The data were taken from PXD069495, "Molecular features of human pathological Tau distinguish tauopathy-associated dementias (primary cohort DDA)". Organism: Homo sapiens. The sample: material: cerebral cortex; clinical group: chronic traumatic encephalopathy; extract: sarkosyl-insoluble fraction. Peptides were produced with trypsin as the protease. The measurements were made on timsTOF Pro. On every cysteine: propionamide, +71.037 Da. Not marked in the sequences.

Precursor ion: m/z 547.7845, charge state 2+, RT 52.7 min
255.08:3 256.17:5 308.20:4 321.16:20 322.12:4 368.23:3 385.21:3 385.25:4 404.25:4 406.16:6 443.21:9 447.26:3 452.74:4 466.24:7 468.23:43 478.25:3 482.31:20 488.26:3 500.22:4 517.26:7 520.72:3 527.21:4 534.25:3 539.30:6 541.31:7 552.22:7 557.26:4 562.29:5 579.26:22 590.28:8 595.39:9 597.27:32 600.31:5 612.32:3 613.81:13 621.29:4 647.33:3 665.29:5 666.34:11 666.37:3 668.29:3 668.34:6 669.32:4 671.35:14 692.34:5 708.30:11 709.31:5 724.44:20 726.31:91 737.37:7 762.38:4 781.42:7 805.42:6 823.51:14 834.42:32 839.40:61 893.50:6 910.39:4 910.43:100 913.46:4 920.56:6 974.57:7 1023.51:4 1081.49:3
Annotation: 321.16 is y2, 468.23 is y3, 597.27 is y4, 726.31 is y5, 839.40 is y6, 910.43 is y7, 1023.51 is y8, 256.17 is b3, 579.26 is y4-H2O, 708.30 is y5-H2O, 322.12 is internal-FC, 406.16 is internal-EEF, 443.21 is internal-AIEE
Leading candidate: ALAIEEFCK
Confidence: confident
PTMs: only the fixed ones | Molecular formula: C49H79N11O15S | Theoretical neutral mass: 1093.5478 Da | Intensity explained: 55% | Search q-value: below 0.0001 | Protein: Palmitoyl-protein thioesterase ABHD10, mitochondrial (ABHD10, Q9NUJ1) | Protein positions: 93-101 | Organism: Homo sapiens | Precursor neutral mass: 1093.554 Da | Order taken from the database: C8-K9